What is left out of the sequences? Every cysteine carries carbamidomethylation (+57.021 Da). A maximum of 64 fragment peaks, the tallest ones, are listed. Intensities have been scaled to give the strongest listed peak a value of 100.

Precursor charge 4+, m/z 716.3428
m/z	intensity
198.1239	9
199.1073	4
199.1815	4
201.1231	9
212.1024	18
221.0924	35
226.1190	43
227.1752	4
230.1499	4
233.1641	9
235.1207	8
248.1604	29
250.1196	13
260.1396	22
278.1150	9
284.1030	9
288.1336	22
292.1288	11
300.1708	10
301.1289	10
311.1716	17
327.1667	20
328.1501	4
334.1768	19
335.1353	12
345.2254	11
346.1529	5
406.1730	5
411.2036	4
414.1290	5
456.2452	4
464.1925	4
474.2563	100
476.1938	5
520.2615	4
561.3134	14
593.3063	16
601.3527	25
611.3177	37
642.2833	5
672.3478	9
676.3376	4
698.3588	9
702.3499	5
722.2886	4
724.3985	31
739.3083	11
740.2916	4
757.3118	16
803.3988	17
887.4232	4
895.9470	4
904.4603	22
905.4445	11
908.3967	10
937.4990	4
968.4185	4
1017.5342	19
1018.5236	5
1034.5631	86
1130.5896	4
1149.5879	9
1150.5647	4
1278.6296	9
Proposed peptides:
1. GYLWNYGAFPQTWEDPNVIHPETK [99%]
Mods: none; Formula: C135H184N32O38; Protein match: Inorganic pyrophosphatase (BJF96_g1998, A0A2J8CCJ2); Organism: Verticillium dahliae; Neutral mass: 2861.342 Da; Stretches of unproven order: G1-Y2, N5-F9, P10-W13, P16-V18, P21-E22, T23-K24
Identified fragments:
198.1239	9	int(PQ-28)
199.1073	4	?
199.1815	4	?
201.1231	9	?
212.1024	18	int(PN)
221.0924	35	b2
226.1190	43	int(PQ)
227.1752	4	?
230.1499	4	y2-18
233.1641	9	?
235.1207	8	int(HP)
248.1604	29	y2
250.1196	13	int(NY-28)
260.1396	22	int(TW-28)
278.1150	9	int(NY)
284.1030	9	?
288.1336	22	int(TW)
292.1288	11	int(YGA)
300.1708	10	int(LW)
301.1289	10	int(WN)
311.1716	17	int(PNV)
327.1667	20	int(PQT)
328.1501	4	int(PET)
334.1768	19	b3
335.1353	12	int(NYG)
345.2254	11	?
346.1529	5	?
406.1730	5	int(NYGA)
411.2036	4	?
414.1290	5	?
456.2452	4	y4-18
464.1925	4	int(WNY)
474.2563	100	y4
476.1938	5	?
520.2615	4	b4
561.3134	14	int(PNVIH)
593.3063	16	y5-18
601.3527	25	?
611.3177	37	y5
642.2833	5	?
672.3478	9	?
676.3376	4	?
698.3588	9	?
702.3499	5	?
722.2886	4	?
724.3985	31	y6
739.3083	11	?
740.2916	4	?
757.3118	16	int(PQTWED)
803.3988	17	?
887.4232	4	y15-17^2
895.9470	4	y15^2
904.4603	22	?
905.4445	11	?
908.3967	10	b8-17
937.4990	4	?
968.4185	4	?
1017.5342	19	y9-17
1018.5236	5	?
1034.5631	86	y9
1130.5896	4	?
1149.5879	9	y10
1150.5647	4	?
1278.6296	9	y11

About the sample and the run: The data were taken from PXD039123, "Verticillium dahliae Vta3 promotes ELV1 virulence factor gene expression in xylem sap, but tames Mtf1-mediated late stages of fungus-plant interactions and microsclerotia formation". Taxon: Verticillium dahliae JR2. The sample: strain: JR2; material: mycelium; medium: potato dextrose medium; time: 5 days growth; extract: GFP-Trap pull-down eluate. enzyme=trypsin. Acquired on Q Exactive HF. Fragment peaks have been charge-reduced to 1+ wherever their charge could be determined.